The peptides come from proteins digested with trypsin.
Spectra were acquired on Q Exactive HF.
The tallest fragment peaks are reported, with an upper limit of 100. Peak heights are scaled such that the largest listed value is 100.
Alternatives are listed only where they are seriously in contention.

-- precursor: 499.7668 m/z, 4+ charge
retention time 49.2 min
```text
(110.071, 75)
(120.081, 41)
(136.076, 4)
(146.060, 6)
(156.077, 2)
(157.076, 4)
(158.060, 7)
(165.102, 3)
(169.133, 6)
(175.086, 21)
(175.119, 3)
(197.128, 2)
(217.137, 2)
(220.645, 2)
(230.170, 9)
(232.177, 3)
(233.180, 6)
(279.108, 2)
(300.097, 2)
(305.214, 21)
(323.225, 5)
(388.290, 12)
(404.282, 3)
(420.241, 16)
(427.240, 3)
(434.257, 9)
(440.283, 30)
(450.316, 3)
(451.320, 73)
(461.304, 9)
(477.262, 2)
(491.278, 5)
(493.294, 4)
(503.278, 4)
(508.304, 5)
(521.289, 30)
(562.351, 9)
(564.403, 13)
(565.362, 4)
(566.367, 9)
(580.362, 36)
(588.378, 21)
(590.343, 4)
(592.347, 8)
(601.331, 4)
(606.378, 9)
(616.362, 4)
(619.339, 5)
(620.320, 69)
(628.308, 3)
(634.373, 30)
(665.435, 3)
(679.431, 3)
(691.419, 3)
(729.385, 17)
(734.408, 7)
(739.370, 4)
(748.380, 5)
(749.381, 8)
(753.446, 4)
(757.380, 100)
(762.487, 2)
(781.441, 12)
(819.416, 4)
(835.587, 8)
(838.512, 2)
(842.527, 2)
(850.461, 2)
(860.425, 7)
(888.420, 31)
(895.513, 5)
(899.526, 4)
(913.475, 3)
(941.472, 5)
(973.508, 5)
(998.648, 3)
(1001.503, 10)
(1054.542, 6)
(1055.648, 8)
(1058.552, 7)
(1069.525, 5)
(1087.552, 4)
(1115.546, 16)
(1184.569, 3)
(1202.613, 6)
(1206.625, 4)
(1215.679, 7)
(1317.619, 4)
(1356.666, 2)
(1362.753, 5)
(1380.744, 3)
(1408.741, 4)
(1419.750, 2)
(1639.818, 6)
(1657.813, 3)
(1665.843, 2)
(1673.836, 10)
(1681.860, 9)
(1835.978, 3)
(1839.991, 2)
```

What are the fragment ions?
451.320 y1 +K[TMTpro], 580.362 y2 +E, 679.431 y3 +V, 434.257 b1 +[TMTpro]-E, 491.278 b2 +G, 620.320 b3 +E, 757.380 b4 +H, 888.420 b5 +M, 1001.503 b6 +I, 1115.546 b7 +N, 1317.619 b8 +W[Oxidation], 562.351 y2-H2O, 739.370 b4-H2O, 729.385 a4, 860.425 a5, 973.508 a6, 1087.552 a7, 110.071 H immonium, 305.214 intact tag

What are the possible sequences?
[TMTpro]-EGEHMINW[Oxidation]VEK[TMTpro]
Est. probability: 95%

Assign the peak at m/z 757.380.
What appears at m/z 757.380 is b4, namely the first 4 residues (EGEH), charge 1+.

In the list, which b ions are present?
b1, b2, b3, b4, b5, b6, b7 and b8.

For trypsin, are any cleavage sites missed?
No site was missed.

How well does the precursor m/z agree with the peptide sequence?
We calculate m/z 499.7668, so the error is 0.0 ppm.